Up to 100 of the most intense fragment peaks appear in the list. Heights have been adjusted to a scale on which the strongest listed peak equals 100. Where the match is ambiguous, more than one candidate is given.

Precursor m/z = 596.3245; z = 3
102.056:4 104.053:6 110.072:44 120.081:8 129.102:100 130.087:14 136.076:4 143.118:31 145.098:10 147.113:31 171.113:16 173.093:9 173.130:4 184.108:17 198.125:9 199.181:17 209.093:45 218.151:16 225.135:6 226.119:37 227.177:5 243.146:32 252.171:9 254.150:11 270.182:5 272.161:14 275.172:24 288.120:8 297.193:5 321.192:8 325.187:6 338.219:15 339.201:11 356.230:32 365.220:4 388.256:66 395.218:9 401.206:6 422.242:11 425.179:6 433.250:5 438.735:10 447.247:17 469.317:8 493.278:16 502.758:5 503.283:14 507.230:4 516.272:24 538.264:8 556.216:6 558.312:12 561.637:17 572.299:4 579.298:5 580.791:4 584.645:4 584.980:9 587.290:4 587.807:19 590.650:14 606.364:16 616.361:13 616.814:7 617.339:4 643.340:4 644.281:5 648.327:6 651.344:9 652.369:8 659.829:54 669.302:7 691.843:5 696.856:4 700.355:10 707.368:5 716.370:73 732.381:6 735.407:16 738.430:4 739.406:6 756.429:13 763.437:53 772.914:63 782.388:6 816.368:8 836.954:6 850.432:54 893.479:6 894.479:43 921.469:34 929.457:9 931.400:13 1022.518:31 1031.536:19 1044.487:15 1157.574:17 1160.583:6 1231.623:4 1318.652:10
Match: NKLISAEHMFIDIGAK (prob. 99%)
Modifications: none
Formula: C80H131N21O23S
Calculated monoisotopic mass: 1785.9447 Da
Precursor error: +3.9 ppm
Backbone bonds with an ion: 14 of 15
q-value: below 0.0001
Protein: Endoglucanase (MMP1116, Q6LY75)
Position in protein: 124-139
Measured neutral mass: 1785.952 Da
Order not shown by the fragments: F10-I11
Fragment assignments:
| m/z | ion |
|---|---|
| 102.06 | E immonium |
| 104.05 | M immonium |
| 110.07 | H immonium |
| 120.08 | F immonium |
| 129.10 | y1-H2O |
| 130.09 | y1-NH3 |
| 147.11 | y1 |
| 199.18 | int LI-CO |
| 218.15 | y2 |
| 225.14 | b2-H2O |
| 226.12 | b2-NH3 |
| 227.18 | int LI |
| 243.15 | b2 |
| 275.17 | y3 |
| 288.12 | int SAE |
| 338.22 | b3-H2O |
| 339.20 | b3-NH3 |
| 356.23 | b3 |
| 388.26 | y4 |
| 401.21 | int ISAE |
| 425.18 | int SAEH |
| 438.74 | b8-NH3(2+) |
| 447.25 | b8(2+) |
| 469.32 | b4 |
| 503.28 | y5 |
| 507.23 | int MFID |
| 516.27 | y9(2+) |
| 558.31 | y15(3+) |
| 580.79 | y10(2+) |
| 590.65 | precursor-NH3(3+) |
| 659.83 | y12(2+) |
| 691.84 | b12-NH3(2+) |
| 700.36 | b12(2+) |
| 707.37 | y13-H2O(2+) |
| 716.37 | y13(2+) |
| 739.41 | b7-NH3 |
| 756.43 | b7 |
| 763.44 | y7 |
| 772.91 | y14(2+) |
| 836.95 | y15(2+) |
| 893.48 | b8 |
| 894.48 | y8 |
| 1031.54 | y9 |
| 1160.58 | y10 |
| 1231.62 | y11 |
| 1318.65 | y12 |
Likely co-fragmented peptide: GLTADEIAGFAK/2 at m/z 596.82, with b2 171.11, b3 272.16, y3 365.22, y4 422.24, y5 493.28, y6 606.36, y7 735.41, y8 850.43, y9 921.47, y10 1022.52

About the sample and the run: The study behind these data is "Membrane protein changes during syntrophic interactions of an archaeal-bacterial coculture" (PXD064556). The study's record names Nitratidesulfovibrio vulgaris str. Hildenborough and Methanococcus maripaludis S2. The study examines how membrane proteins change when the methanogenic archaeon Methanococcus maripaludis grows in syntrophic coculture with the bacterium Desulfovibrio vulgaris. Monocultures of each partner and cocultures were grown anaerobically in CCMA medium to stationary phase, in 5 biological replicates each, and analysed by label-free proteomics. Experimental condition: treatment: monoculture; material: whole cells; medium: CCMA medium, anaerobic, 37 °C; time: stationary phase. Peptides were generated by digestion with trypsin. Setup: Orbitrap Exploris 480, HCD.